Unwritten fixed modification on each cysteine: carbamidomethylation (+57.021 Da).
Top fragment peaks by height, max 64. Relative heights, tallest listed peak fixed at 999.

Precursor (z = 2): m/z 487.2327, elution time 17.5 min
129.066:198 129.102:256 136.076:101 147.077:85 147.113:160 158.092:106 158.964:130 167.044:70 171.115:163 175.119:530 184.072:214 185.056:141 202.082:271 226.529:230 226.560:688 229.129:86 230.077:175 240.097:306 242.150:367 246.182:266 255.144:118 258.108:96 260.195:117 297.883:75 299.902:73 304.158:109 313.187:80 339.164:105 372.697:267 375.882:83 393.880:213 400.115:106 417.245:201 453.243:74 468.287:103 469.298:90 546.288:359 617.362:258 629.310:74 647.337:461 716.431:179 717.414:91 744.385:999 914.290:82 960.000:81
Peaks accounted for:
175.119	y1 +R
304.158	y2 +E
417.245	y3 +I
546.288	y4 +E
647.337	y5 +T
744.385	y6 +P
372.697	y6^2
230.077	b2 +ND
158.092	y1-NH3
202.082	a2
Possible peptides:
- NDPTEIER - 0.99
PTMs: none | Theoretical neutral mass: 972.4512 Da | Share of listed intensity explained: 38% | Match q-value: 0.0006 | From protein: Glucose-methanol-choline oxidoreductase N-terminal domain-containing protein (FOMPIDRAFT_1031171, S8E243) | Location: 331-338 | Measured neutral mass: 972.451 Da | Stretches of unproven order: N1-D2

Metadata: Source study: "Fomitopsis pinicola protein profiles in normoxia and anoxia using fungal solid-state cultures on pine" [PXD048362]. The material is from Fomitopsis pinicola. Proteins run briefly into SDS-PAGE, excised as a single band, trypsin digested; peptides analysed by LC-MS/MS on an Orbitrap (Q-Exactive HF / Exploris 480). The digest was prepared with trypsin. Run on Orbitrap Exploris 480.